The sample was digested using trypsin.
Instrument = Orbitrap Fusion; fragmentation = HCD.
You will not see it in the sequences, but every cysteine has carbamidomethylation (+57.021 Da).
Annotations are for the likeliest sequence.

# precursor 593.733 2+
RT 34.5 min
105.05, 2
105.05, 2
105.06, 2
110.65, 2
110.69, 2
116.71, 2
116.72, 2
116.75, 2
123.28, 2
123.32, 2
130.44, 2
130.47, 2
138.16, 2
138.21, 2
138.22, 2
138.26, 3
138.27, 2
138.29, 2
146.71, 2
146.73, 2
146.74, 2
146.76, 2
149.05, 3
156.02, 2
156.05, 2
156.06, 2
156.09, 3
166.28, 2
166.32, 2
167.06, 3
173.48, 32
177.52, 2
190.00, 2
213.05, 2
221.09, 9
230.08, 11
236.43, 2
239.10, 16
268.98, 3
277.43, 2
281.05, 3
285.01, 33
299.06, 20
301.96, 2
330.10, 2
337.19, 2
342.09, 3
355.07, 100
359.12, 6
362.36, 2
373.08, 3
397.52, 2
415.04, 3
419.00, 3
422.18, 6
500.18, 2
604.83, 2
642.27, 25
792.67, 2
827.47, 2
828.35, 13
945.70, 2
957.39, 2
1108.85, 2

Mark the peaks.
422.18 = y3 +SCR; 642.27 = y5 +GY; 828.35 = y6 +W; 957.39 = y7 +E; 230.08 = b2 +DN; 359.12 = b3 +E; 213.05 = b2-NH3; 342.09 = b3-NH3

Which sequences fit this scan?
1. DNEWGYSCR - 98%

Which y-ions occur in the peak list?
y3, y5, y6 and y7.

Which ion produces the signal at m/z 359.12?
m/z 359.12 is identified as b3, representing the first 3 residues (DNE), charge 1+.

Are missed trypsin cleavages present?
It has none.